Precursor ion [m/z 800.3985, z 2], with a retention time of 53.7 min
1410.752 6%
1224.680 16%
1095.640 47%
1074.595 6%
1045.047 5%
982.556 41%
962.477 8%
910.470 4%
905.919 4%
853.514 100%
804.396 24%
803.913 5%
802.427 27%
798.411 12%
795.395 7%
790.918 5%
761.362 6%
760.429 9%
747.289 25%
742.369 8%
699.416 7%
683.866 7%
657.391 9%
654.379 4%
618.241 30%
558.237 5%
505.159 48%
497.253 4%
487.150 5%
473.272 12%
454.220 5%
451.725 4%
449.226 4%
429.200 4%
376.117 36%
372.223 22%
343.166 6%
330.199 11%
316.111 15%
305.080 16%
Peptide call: [Acetyl]-M[Oxidation]DAELEPVALTPQK
Estimated probability: 0.99
Elemental formula: C69H114N16O25S; Bonds covered: 9 of 13; Order taken from the database: P7-V8, A9-L10, P12-K14
Annotated peaks: y8 = 853.514 | b4 = 505.159 | y10 = 1095.640 | y9 = 982.556 | b3 = 376.117 | b5 = 618.241 | b6 = 747.289 | y3 = 372.223 | y11 = 1224.680 | b2 = 305.080 | DAE internal = 316.111 | y4 = 473.272 | y6 = 657.391 | y13 = 1410.752 | b4-H2O = 487.150 | DAEL internal = 429.200

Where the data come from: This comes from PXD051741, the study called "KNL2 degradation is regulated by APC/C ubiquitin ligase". The biological material was derived from Arabidopsis thaliana. Sample conditions: extract: IgG bead affinity purification, in-gel tryptic digest. The digest was prepared with trypsin. The instrument was maXis.